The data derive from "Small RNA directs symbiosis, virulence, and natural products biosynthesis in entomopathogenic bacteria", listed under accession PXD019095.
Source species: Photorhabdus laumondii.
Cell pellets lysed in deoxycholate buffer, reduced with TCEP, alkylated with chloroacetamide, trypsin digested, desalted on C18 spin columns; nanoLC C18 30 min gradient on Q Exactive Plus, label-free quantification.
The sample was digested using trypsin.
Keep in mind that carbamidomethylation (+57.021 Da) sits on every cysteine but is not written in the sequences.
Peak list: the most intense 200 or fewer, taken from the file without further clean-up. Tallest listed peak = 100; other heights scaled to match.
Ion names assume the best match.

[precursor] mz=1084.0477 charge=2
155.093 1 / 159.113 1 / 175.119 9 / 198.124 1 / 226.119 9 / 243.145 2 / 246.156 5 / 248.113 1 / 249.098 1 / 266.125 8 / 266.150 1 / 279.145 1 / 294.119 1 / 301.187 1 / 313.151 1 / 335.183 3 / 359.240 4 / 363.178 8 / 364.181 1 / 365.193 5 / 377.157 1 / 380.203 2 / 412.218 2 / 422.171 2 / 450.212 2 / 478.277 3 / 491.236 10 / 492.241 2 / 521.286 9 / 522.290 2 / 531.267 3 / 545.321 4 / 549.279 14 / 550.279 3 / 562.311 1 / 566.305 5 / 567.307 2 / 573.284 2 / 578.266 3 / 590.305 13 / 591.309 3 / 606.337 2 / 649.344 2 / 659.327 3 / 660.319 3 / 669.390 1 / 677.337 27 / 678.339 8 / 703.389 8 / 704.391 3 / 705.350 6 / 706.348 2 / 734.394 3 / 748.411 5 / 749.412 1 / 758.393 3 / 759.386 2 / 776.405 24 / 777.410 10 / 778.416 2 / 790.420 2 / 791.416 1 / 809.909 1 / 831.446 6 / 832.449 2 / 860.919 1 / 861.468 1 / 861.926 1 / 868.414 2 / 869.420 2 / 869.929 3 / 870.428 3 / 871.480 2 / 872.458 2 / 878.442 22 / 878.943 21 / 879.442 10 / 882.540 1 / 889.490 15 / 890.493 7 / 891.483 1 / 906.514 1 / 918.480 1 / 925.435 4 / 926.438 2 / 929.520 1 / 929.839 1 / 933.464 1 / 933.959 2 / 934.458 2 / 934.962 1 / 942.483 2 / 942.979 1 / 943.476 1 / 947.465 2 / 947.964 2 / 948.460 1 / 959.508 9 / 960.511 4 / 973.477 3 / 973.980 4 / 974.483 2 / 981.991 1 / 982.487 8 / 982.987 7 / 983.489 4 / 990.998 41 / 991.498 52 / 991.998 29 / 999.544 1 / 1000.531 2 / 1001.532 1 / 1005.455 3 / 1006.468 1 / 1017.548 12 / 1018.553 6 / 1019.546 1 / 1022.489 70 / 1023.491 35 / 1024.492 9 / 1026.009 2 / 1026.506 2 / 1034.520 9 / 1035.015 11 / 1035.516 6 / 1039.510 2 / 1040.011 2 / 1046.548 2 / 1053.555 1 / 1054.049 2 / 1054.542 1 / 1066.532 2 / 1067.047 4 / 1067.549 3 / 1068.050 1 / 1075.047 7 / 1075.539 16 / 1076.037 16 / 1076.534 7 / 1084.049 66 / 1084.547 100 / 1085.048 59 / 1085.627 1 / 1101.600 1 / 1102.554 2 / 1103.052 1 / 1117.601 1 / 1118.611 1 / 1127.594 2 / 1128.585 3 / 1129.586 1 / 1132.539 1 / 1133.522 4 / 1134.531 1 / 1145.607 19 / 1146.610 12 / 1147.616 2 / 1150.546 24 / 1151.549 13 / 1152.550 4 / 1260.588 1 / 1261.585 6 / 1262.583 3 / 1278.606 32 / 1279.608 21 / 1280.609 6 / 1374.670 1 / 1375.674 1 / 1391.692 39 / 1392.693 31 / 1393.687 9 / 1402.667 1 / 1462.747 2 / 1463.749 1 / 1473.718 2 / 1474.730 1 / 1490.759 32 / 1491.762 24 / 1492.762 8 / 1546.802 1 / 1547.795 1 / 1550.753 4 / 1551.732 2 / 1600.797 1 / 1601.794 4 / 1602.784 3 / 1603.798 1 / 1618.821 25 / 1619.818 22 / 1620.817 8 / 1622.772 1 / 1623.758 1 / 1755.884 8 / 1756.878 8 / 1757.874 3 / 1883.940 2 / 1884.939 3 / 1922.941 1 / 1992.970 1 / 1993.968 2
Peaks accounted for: 175.119: y1 +R; 246.156: y2 +A; 359.240: y3 +L; 545.321: y4 +W; 705.350: y5 +C; 868.414: y6 +Y; 925.435: y7 +G; 1022.489: y8 +P; 1150.546: y9 +Q; 1278.606: y10 +Q; 1391.692: y11 +I; 1490.759: y12 +V; 1618.821: y13 +Q; 809.909: y13^2+; 1755.884: y14 +H; 878.442: y14^2+; 1883.940: y15 +Q; 990.998: y16^2+ +P; 1034.520: y17^2+ +S; 412.218: b4; 549.279: b5 +H; 677.337: b6 +Q; 776.405: b7 +V; 889.490: b8 +I; 1017.548: b9 +Q; 1145.607: b10 +Q; 1462.747: b13 +PGY; 1622.772: b14 +C; 1992.970: b17 +WLA; 1005.455: y8-NH3; 1133.522: y9-NH3; 1261.585: y10-NH3; 1374.670: y11-NH3; 1601.794: y13-NH3; 869.929: y14-NH3^2+; 933.959: y15-NH3^2+; 982.487: y16-NH3^2+; 1026.009: y17-NH3^2+; 266.150: b3-H2O; 531.267: b5-H2O; 659.327: b6-H2O; 758.393: b7-H2O; 759.386: b7-NH3; 871.480: b8-H2O; 872.458: b8-NH3; 999.544: b9-H2O; 1000.531: b9-NH3; 1127.594: b10-H2O; 1128.585: b10-NH3; 159.113: a2; 521.286: a5; 649.344: a6; 748.411: a7; 1117.601: a10; 1075.047: p-H2O^2+; 1075.539: p-NH3^2+; 1084.049: p^2+; 198.124: internal PQ-CO; 226.119: internal PQ; 266.125: internal QH; 313.151: internal SPQ; 363.178: internal PQH; 365.193: internal HQV; 450.212: internal SPQH; 478.277: internal HQVI; 491.236: internal PQHQ; 590.305: internal PQHQV; 703.389: internal PQHQVI; 364.181: internal PQH 13C; 492.241: internal PQHQ 13C; 522.290: a5 13C; 550.279: b5 13C; 591.309: internal PQHQV 13C; 660.319: b6-H2O 13C; 678.339: b6 13C; 704.391: internal PQHQVI 13C; 706.348: y5 13C; 749.412: a7 13C; 777.410: b7 13C; 778.416: b7 13C2; 869.420: y6 13C; 870.428: y14-NH3^2+ 13C; 878.943: y14^2+ 13C; 879.442: y14^2+ 13C2; 890.493: b8 13C; 891.483: b8 13C2; 926.438: y7 13C; 934.458: y15-NH3^2+ 13C; 934.962: y15-NH3^2+ 13C2; 982.987: y16-NH3^2+ 13C; 983.489: y16-NH3^2+ 13C2; 991.498: y16^2+ 13C; 991.998: y16^2+ 13C2; 1001.532: b9-NH3 13C; 1006.468: y8-NH3 13C; 1018.553: b9 13C; 1019.546: b9 13C2; 1023.491: y8 13C; 1024.492: y8 13C2; 1026.506: y17-NH3^2+ 13C; 1035.015: y17^2+ 13C; 1035.516: y17^2+ 13C2; 1076.037: p-NH3^2+ 13C; 1076.534: p-NH3^2+ 13C2; 1084.547: p^2+ 13C; 1085.048: p^2+ 13C2; 1118.611: a10 13C; 1129.586: b10-NH3 13C; 1134.531: y9-NH3 13C; 1146.610: b10 13C; 1147.616: b10 13C2; 1151.549: y9 13C; 1152.550: y9 13C2; 1262.583: y10-NH3 13C; 1279.608: y10 13C; 1280.609: y10 13C2; 1375.674: y11-NH3 13C; 1392.693: y11 13C; 1393.687: y11 13C2; 1463.749: b13 13C; 1491.762: y12 13C; 1492.762: y12 13C2; 1602.784: y13-NH3 13C; 1603.798: y13-NH3 13C2; 1619.818: y13 13C; 1620.817: y13 13C2; 1623.758: b14 13C; 1756.878: y14 13C; 1757.874: y14 13C2; 1884.939: y15 13C; 1993.968: b17 13C
Peptide call: VSPQHQVIQQPGYCWLAR [firm]
Calculated monoisotopic mass: 2166.0793 Da
Error: +0.7 ppm
Share of listed intensity explained: 91%
Protein: Riboflavin biosynthesis protein RibD (ribD, A0A6L9JQX8)
Location: 232-249
Organism: Photorhabdus laumondii
Observed mass: 2166.081 Da
Order not shown by the fragments: none